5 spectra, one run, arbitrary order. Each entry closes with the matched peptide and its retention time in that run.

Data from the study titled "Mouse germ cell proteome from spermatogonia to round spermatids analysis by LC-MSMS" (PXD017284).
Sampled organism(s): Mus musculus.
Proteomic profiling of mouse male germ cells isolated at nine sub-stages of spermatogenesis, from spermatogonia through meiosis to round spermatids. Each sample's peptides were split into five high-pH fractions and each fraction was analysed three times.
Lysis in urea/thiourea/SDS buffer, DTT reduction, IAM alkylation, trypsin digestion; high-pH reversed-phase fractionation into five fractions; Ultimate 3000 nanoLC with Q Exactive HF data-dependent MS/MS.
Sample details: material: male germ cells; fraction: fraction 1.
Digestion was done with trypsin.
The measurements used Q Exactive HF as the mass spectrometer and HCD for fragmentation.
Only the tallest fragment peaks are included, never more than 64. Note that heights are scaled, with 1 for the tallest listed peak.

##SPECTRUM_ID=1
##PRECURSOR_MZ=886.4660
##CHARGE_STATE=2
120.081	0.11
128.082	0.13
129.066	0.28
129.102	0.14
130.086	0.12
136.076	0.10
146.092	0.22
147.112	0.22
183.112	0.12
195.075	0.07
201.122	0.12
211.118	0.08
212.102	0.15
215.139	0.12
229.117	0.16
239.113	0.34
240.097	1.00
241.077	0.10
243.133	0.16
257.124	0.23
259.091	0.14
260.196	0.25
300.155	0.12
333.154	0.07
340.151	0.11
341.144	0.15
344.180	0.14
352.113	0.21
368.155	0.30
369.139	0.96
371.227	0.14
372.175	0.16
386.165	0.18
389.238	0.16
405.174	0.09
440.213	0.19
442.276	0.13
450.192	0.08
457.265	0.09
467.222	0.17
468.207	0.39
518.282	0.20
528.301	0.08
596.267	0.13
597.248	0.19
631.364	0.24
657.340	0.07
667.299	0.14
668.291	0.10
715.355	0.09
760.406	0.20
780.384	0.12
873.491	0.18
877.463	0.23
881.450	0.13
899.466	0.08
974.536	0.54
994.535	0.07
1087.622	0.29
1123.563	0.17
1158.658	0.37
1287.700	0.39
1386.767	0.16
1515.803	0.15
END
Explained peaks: 129.102: y1-H2O | 130.086: y1-NH3 | 147.112: y1 | 201.122: internal EV-CO | 215.139: internal IT | 229.117: internal EV | 239.113: b2-H2O | 240.097: b2-NH3 | 243.133: internal LE | 257.124: b2 | 259.091: internal EE | 260.196: y2 | 300.155: internal VEA | 344.180: internal TLE | 368.155: b3-H2O | 369.139: b3-NH3 | 371.227: y3-H2O | 372.175: internal ELE | 386.165: b3 | 389.238: y3 | 457.265: internal ITLE | 467.222: b4-H2O | 468.207: b4-NH3 | 518.282: y4 | 596.267: b5-H2O | 597.248: b5-NH3 | 631.364: y5 | 667.299: b6-H2O | 668.291: b6-NH3 | 760.406: y6 | 780.384: b7-H2O | 873.491: y7 | 877.463: precursor-H2O^2 | 974.536: y8 | 1087.622: y9 | 1123.563: b10-H2O | 1158.658: y10 | 1287.700: y11 | 1386.767: y12 | 1515.803: y13
Proposed peptide: QQEVEAITLELEELK
Estimated confidence: very high, 99%
Eluted at 80.3 min

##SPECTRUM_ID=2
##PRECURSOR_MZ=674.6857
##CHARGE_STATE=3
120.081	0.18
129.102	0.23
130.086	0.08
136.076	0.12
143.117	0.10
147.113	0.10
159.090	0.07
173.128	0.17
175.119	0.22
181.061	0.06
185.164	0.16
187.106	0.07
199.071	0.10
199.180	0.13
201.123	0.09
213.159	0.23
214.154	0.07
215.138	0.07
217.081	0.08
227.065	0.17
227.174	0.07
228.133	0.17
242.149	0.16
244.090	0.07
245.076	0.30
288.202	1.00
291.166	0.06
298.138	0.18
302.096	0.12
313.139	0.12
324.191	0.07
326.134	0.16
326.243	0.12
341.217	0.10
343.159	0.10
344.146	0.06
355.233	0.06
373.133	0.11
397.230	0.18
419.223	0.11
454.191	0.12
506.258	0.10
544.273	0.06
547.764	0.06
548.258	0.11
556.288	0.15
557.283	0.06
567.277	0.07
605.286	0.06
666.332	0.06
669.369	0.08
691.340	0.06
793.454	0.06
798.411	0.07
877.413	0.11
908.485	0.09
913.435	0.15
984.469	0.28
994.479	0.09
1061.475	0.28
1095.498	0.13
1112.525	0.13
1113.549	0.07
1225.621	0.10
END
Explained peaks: 129.102: y1-H2O | 130.086: y1-NH3 | 147.113: y1 | 217.081: a2 | 227.065: b2-H2O | 245.076: b2 | 291.166: y3 | 326.134: b3-H2O | 326.243: internal LVL | 341.217: internal VQL | 343.159: internal DVQ | 344.146: b3 | 355.233: internal LLQ | 419.223: y4 | 454.191: b4-H2O | 547.764: y10-H2O^2 | 548.258: y10-NH3^2 | 556.288: y5 | 567.277: b5-H2O | 669.369: y6 | 798.411: y7 | 913.435: y8 | 984.469: y9 | 1095.498: y10-NH3 | 1112.525: y10 | 1225.621: y11
Proposed peptide: EDVQLVLLQADELHQGSK
Estimated confidence: very high, 99%
Eluted at 67.6 min

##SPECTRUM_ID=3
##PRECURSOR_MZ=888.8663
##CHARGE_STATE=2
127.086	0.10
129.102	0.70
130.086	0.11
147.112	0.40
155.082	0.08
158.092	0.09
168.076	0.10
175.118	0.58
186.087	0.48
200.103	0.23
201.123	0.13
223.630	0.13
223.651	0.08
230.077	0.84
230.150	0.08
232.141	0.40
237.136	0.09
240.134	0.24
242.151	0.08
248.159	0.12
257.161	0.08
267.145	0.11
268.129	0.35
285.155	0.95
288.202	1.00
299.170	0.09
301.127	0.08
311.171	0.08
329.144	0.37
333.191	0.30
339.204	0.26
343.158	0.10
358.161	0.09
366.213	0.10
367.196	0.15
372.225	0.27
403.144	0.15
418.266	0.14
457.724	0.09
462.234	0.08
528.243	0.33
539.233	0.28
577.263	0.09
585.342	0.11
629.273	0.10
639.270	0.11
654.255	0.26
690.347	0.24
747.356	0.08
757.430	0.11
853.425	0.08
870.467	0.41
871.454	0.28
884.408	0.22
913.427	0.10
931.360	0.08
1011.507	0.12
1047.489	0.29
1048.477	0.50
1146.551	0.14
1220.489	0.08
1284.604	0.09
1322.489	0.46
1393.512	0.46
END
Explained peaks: 129.102: y1-H2O | 130.086: y1-NH3 | 147.112: y1 | 158.092: a2 | 168.076: b2-H2O | 186.087: b2 | 230.150: y2-H2O | 248.159: y2 | 257.161: a3 | 267.145: b3-H2O | 268.129: b3-NH3 | 285.155: b3 | 366.213: b4-H2O | 367.196: b4-NH3 | 539.233: y4 | 654.255: y5 | 931.360: y7 | 1220.489: b12-H2O | 1393.512: y12
Proposed peptide: QGVVAGSC[+57.0215]SNYDC[+57.0215]MTK
Estimated confidence: very high, 99%
Eluted at 34.0 min

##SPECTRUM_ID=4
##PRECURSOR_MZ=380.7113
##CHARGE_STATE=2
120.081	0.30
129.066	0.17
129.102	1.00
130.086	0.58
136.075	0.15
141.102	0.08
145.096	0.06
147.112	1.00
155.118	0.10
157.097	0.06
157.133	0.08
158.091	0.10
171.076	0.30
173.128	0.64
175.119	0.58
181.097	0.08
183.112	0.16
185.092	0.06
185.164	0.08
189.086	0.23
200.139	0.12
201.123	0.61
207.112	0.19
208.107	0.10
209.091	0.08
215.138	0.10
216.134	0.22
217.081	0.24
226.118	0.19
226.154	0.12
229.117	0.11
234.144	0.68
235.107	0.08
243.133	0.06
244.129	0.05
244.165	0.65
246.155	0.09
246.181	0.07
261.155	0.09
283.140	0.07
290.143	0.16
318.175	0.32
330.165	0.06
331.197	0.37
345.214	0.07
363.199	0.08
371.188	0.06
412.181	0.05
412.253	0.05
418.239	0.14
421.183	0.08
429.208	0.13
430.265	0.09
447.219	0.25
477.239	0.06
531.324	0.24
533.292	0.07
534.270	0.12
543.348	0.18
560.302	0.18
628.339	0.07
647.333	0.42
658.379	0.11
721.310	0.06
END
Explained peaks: 129.102: y1-H2O | 130.086: y1-NH3 | 147.112: y1 | 173.128: a2 | 183.112: b2-H2O | 201.123: b2 | 244.129: y2-NH3 | 261.155: y2 | 318.175: y3 | 330.165: internal SIE | 429.208: y4-H2O | 447.219: y4 | 560.302: y5 | 647.333: y6
Proposed peptide: ISIEGNK
Estimated confidence: high, 90%
Also possible: LSLEGNK [very low, 5%]
The I/L forms fit the peaks equally well.
Eluted at 19.5 min

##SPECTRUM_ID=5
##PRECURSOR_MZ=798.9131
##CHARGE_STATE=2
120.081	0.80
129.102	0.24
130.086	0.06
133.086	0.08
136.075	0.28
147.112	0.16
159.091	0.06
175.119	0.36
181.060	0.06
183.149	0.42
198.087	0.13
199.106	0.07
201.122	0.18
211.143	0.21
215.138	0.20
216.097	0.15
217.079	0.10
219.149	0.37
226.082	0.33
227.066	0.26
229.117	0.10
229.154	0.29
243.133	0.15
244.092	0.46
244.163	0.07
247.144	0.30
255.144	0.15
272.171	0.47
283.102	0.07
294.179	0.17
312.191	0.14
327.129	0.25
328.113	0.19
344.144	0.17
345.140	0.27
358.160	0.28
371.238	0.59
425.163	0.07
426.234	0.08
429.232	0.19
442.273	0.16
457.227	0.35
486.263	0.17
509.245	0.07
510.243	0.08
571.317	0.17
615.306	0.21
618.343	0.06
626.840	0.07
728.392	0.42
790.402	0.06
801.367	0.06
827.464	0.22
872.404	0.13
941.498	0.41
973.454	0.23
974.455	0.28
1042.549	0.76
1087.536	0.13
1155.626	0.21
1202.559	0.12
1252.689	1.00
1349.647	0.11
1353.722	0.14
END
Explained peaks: 175.119: y1 | 183.149: internal PL-CO | 199.106: internal TP | 211.143: internal PL | 215.138: internal LT | 216.097: a2 | 217.079: internal DT | 226.082: b2-H2O | 227.066: b2-NH3 | 243.133: internal LE | 244.092: b2 | 255.144: y2-NH3 | 272.171: y2 | 294.179: internal TPL-H2O | 312.191: internal TPL | 327.129: b3-H2O | 328.113: b3-NH3 | 344.144: internal EDV | 345.140: b3 | 358.160: internal LED | 371.238: y3 | 425.163: b4-NH3 | 426.234: internal PLTN | 457.227: internal VLED | 486.263: y4 | 615.306: y5 | 618.343: y11-NH3^2 | 626.840: y11^2 | 728.392: y6 | 790.402: precursor-NH3^2 | 827.464: y7 | 941.498: y8 | 1042.549: y9 | 1155.626: y10 | 1252.689: y11 | 1353.722: y12
Proposed peptide: QDTPLTNVLEDVPR
Estimated confidence: very high, 99%
Eluted at 76.7 min